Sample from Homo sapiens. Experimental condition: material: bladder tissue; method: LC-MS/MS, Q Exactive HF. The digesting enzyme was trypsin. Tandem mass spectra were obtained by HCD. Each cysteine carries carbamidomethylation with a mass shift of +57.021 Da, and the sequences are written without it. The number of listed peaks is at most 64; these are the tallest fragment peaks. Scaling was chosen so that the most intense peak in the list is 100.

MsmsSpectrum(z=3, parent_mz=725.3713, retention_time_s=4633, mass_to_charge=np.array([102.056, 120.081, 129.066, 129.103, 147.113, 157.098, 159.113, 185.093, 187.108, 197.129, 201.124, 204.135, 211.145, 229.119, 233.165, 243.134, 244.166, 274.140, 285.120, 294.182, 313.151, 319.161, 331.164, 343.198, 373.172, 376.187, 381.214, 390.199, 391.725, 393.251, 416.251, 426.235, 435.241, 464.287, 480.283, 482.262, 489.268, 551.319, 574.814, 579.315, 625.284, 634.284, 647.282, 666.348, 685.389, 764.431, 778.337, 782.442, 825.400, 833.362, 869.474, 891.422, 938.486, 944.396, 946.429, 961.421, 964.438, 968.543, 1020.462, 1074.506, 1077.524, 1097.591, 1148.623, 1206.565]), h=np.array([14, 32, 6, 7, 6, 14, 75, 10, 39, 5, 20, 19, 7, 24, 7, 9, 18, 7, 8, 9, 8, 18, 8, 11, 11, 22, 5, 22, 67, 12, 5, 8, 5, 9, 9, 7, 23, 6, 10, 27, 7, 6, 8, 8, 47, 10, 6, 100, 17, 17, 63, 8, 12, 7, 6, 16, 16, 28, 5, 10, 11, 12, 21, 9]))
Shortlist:
* SVSGLDSFGNLEVSPPVVAN[Deamidated]GK | 0.99
Modified residues: deamidation on N20
Molecular formula: C95H152N24O34
Calculated monoisotopic mass: 2173.0903 Da
Precursor mass error: +0.8 ppm
Intensity explained: 76%
Observed mass: 2173.092 Da
Peaks accounted for: 782.442 = y8, 159.113 = a2, 391.725 = y8(2+), 869.474 = y9, 685.389 = y7, 187.108 = b2, 120.081 = imm F, 968.543 = y10, 579.315 = internal PPVVAN[Deamidated], 229.119 = internal LD, 489.268 = y5, 390.199 = y4, 201.124 = internal LD-28, 204.135 = y2, 319.161 = y3, 964.438 = b10, 102.056 = imm E, 157.098 = internal SP-28, 393.251 = internal PPVV, 1097.591 = y11, 373.172 = y4-17, 343.198 = y7(2+), 1077.524 = b11, 185.093 = internal SP, 464.287 = internal PPVVA, 1206.565 = b12, 243.134 = internal LE, 294.182 = internal PPV, 331.164 = b4, 426.235 = b5-18, 313.151 = b4-18, 129.103 = y1-18, 482.262 = internal PVVAN[Deamidated], 274.140 = b3, 946.429 = b10-18, 147.113 = y1, 381.214 = internal VSPP, 197.129 = internal PV, 435.241 = y9(2+)